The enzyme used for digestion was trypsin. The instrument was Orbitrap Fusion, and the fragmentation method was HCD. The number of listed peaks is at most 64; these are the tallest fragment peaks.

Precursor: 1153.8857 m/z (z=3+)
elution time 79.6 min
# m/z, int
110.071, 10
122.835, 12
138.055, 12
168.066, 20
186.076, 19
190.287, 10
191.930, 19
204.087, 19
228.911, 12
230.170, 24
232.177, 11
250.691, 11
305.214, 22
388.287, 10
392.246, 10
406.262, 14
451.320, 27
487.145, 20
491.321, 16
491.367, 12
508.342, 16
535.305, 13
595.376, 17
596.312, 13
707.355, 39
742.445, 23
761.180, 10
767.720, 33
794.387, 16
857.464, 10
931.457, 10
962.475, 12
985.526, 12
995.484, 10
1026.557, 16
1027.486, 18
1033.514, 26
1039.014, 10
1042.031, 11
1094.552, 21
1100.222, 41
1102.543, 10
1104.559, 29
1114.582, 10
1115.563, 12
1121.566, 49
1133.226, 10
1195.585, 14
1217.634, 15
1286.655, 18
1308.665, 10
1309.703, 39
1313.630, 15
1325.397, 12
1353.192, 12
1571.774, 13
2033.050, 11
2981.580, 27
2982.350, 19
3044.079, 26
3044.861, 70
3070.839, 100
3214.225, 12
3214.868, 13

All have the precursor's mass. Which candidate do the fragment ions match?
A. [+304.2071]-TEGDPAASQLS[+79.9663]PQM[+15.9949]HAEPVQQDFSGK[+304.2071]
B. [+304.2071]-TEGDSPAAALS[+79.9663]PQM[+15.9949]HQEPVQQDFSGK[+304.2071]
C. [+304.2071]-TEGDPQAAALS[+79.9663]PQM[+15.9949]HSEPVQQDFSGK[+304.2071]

(B)

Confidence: firm
Fragment annotation:
imm(H)	110.071
cleaved tag	305.214
b1	406.262
y1	451.320
y2-NH3	491.321
y2	508.342
b2	535.305
y3	595.376
b4	707.355
y4	742.445
b5	794.387
y5	857.464
b7	962.475
y6	985.526
b8	1033.514
b9	1104.559
b10	1217.634
b11-H3PO4	1286.655
y9	1309.703